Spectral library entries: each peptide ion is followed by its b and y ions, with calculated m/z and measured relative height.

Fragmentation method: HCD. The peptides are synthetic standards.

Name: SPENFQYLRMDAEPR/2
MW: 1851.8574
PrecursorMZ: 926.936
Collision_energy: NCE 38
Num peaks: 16
175.12 28 y1
185.09 10 b2
272.17 100 y2
314.13 4 b3
428.18 6 b4
472.25 30 y4
575.25 6 b5
587.28 4 y5
703.30 3 b6
718.32 4 y6
770.37 4 y12 2+
979.45 2 b8
1135.55 3 b9
1381.62 17 b11
1452.66 3 b12
1581.70 8 b13

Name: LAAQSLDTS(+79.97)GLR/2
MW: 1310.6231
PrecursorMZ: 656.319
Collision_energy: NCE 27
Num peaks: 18
175.12 19 y1
185.13 54 b2
256.17 23 b3
288.20 6 y2
345.22 13 y3
384.22 18 b4
471.26 19 b5
512.22 5 y4
528.74 14 y9 2+
564.26 17 y10 2+
599.78 9 y11 2+
613.27 9 y5
699.37 7 b7
728.30 37 y6
841.38 30 y7
928.41 100 y8
1127.51 25 y10
1198.55 8 y11

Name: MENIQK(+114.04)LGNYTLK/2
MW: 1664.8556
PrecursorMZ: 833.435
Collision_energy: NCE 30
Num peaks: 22
147.11 17 y1
260.20 16 y2
261.09 43 b2
361.24 20 y3
375.13 100 b3
488.22 27 b4
524.31 15 y4
589.83 9 y9 2+
616.28 9 b5
638.35 12 y5
646.37 14 y10 2+
695.37 94 y6
703.39 14 y11 2+
767.91 7 y12 2+
808.46 83 y7
858.41 13 b6
971.50 9 b7
1028.52 3 b8
1050.59 69 y8
1178.65 59 y9
1291.74 15 y10
1405.78 10 y11

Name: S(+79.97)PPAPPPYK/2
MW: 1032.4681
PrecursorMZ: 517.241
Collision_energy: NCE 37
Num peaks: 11
147.11 18 y1
301.17 4 y5 2+
310.18 5 y2
362.11 2 b3
385.22 5 y7 2+
407.23 18 y3
433.74 5 y8 2+
504.28 58 y4
601.33 100 y5
672.37 28 y6
769.42 26 y7

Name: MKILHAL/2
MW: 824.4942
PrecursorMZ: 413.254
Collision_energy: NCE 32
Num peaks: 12
132.10 18 y1
203.14 18 y2
260.14 17 b2
312.19 17 b5 2+
340.20 100 y3
347.73 14 y6 2+
373.23 12 b3
453.28 34 y4
486.31 3 b4
566.37 45 y5
623.37 10 b5
694.46 35 y6

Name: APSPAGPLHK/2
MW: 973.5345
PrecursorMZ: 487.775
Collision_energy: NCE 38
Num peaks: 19
147.11 15 y1
169.10 76 b2
256.13 25 b3
284.17 41 y2
311.69 2 y6 2+
353.18 4 b4
360.21 74 y7 2+
397.26 3 y3
403.73 11 y8 2+
452.26 7 y9 2+
481.24 1 b6
494.31 20 y4
551.33 63 y5
622.37 48 y6
691.38 1 b8
719.42 100 y7
806.45 53 y8
828.44 1 b9
903.50 4 y9

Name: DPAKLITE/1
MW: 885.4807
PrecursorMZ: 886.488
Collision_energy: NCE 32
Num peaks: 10
213.09 19 b2
249.11 4 y2
284.12 38 b3
412.22 49 b4
525.30 100 b5
603.37 16 y5
638.39 57 b6
674.41 3 y6
739.43 13 b7
771.46 26 y7

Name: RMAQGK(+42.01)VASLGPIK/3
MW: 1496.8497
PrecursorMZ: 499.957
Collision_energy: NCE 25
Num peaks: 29
147.11 5 y1
260.20 1 y2
307.70 1 y6 2+
343.22 6 y7 2+
357.25 5 y3
357.69 48 b6 2+
359.19 3 b3
392.75 4 y8 2+
407.22 18 b7 2+
414.27 20 y4
442.74 7 b8 2+
477.80 4 y9 2+
486.26 3 b9 2+
487.24 8 b4
506.31 1 y10 2+
527.36 14 y5
544.27 10 b5
571.31 2 b11 2+
614.39 43 y6
619.84 2 b12 2+
685.42 100 y7
714.37 52 b6
784.49 61 y8
813.44 17 b7
884.48 2 b8
954.60 1 y9
971.51 2 b9
1011.62 3 y10
1141.61 1 b11

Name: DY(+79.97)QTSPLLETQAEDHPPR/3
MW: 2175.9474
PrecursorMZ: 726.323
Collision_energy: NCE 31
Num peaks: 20
175.12 12 y1
272.17 5 y2
359.06 32 b2
369.22 54 y3
487.12 26 b3
506.28 25 y4
525.75 5 y9 2+
588.17 9 b4
590.27 5 y10 2+
646.82 24 y11 2+
750.35 3 y6
751.88 100 y13 2+
795.40 42 y14 2+
821.39 18 y7
845.92 27 y15 2+
909.95 5 y16 2+
949.45 14 y8
1050.50 22 y9
1179.54 23 y10
1292.62 10 y11